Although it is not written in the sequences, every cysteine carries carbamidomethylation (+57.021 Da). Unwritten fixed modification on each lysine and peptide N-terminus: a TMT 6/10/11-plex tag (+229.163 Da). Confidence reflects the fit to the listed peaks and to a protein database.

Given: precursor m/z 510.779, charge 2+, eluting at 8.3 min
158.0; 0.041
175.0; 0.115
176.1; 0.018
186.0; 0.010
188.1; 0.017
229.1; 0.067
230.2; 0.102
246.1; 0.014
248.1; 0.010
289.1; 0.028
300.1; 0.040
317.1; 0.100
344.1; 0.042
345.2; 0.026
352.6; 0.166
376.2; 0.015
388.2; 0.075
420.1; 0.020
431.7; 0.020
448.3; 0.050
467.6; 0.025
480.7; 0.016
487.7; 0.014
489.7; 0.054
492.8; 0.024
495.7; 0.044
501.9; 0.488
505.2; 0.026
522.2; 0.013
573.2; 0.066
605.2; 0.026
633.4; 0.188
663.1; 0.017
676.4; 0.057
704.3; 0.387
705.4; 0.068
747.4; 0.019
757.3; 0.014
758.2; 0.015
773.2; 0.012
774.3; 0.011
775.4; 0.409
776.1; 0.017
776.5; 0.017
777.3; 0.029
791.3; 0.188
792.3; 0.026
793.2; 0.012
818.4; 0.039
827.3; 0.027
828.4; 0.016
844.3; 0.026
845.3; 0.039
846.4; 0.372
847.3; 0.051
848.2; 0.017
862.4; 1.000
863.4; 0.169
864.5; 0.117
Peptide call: SMGQAAAR
Estimated probability: 99%
Elemental formula: C38[13C]4H74N13[15N]O13S; Monoisotopic mass: 1019.5385 Da; Backbone bonds with an ion: 6 of 7; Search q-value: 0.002; Protein match: Malate dehydrogenase (mdh, P61891); Species: Escherichia coli; Observed mass: 1019.543 Da; Specificity: one end was not made by the enzyme; Residues the ladder does not order: none
Marked peaks:
mz,ion
158.0,y1-NH3
175.0,y1
229.1,y2-NH3
246.1,y2
289.1,a1
300.1,y3-NH3
317.1,y3 or b1
352.6,y7(2+)
388.2,y4
420.1,a2
448.3,b2
501.9,p-H2O(2+)
505.2,b3
573.2,y6
633.4,b4
704.3,y7
705.4,y7+i
775.4,b6
818.4,a7
846.4,b7
847.3,b7+i

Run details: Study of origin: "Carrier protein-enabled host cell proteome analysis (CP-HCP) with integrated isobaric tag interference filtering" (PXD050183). The sample was obtained from Escherichia coli. Sample details: strain: DH5-alpha; material: cell lysate digest; medium: LB broth. The sample was digested using trypsin. Instrument: Orbitrap Fusion (fragmentation by CID). Fragment tolerance: 0.5 m/z.